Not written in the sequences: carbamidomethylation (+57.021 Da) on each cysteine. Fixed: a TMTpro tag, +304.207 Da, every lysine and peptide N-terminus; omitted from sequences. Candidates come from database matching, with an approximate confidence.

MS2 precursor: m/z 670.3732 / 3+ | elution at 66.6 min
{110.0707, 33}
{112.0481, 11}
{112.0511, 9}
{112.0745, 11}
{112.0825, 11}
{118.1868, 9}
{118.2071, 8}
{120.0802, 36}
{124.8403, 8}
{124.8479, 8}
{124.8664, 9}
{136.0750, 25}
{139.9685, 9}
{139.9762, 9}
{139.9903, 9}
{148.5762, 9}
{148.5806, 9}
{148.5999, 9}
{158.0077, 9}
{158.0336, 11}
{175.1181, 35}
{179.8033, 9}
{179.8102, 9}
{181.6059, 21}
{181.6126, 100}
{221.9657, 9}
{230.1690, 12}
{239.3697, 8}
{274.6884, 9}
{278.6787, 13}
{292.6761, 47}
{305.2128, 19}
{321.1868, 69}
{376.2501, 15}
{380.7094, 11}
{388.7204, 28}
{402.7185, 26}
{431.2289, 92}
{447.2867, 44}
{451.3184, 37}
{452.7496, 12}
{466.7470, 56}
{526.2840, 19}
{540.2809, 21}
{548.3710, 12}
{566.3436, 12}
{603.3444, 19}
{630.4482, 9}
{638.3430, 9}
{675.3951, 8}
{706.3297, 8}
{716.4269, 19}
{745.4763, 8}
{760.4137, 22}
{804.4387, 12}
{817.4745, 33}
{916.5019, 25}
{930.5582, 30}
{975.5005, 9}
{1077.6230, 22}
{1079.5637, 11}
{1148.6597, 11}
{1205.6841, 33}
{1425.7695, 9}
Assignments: {"y1 +R": 175.1181, "y5": 603.3444, "y6 +L": 716.4269, "y7 +T": 817.4745, "y8 +L": 930.5582, "y9 +F": 1077.6230, "y10 +A": 1148.6597, "y11 +G": 1205.6841, "y13 +GY": 1425.7695, "b1 +A": 376.2501, "b2 +A": 447.2867, "b3²⁺ +H": 292.6761, "b4²⁺ +G": 321.1868, "b5²⁺ +Y": 402.7185, "b6²⁺ +G": 431.2289, "b7²⁺ +A": 466.7470, "b8 +F": 1079.5637, "b8²⁺": 540.2809, "b10-H2O²⁺": 638.3430, "immonium H": 110.0707, "immonium F": 120.0802, "immonium Y": 136.0750, "cleaved tag": 305.2128}
Peptide candidates:
1) AAHGYGAFLTLSILDR | 99%
Precursor error: -4.4 ppm; Share of listed intensity explained: 55%; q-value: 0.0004; Organism: Homo sapiens; Termini: one end was not made by the enzyme; Residues whose order the peaks leave open: S12-D15

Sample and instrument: The biological material was derived from Homo sapiens. Urea lysis, reduction and alkylation, chloroform-methanol precipitation, LysC/trypsin digestion, TMT labelling, basic pH reversed-phase fractionation (96 concatenated to 24, 12 analysed), LC-MS/MS on Orbitrap Eclipse. Sample conditions: material: Merkel cell carcinoma cells. Digestion was done with trypsin. The instrument was Orbitrap Eclipse, and the fragmentation method was HCD.